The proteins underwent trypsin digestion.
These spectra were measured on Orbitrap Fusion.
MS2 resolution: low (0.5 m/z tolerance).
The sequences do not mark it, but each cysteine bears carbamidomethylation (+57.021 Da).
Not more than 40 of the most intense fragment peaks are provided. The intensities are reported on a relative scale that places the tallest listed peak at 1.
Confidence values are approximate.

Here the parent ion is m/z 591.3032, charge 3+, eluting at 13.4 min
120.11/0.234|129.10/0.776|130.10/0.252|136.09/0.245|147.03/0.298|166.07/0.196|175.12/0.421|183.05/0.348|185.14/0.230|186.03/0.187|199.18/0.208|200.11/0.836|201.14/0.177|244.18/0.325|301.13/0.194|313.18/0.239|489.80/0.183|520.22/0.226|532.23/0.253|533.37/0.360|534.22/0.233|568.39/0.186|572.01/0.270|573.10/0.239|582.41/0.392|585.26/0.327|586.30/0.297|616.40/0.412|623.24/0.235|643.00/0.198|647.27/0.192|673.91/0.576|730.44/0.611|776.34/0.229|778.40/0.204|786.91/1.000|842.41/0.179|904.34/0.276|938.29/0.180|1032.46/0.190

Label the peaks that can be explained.
y_1 +R 175.12
y_5 532.23
y_6 +D 647.27
y_7 +E 776.34
y_8 +Q 904.34
y_9 +Q 1032.46
y_11++ +AQ 616.40
y_12++ +D 673.91
y_13++ +L 730.44
y_14++ +L 786.91
b_2 +AQ 200.11
b_3 +L 313.18
y_10-H2O++ 572.01
b_2-NH3 183.05
b_9-H2O++ 489.80
y_15-NH3++ or y_15-H2O++ 842.41
precursor-H2O+++ 585.26

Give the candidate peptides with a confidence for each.
AQLLDAQQQEDAASKR (prob. 0.99)

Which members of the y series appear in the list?
y1, y5, y6, y7, y8, y9, y11, y12, y13 and y14.

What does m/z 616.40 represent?
It is y_11++ at m/z 616.40: the last 11 residues (AQQQEDAASKR), charge 2+.

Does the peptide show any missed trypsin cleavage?
1; cleavage was missed after K15.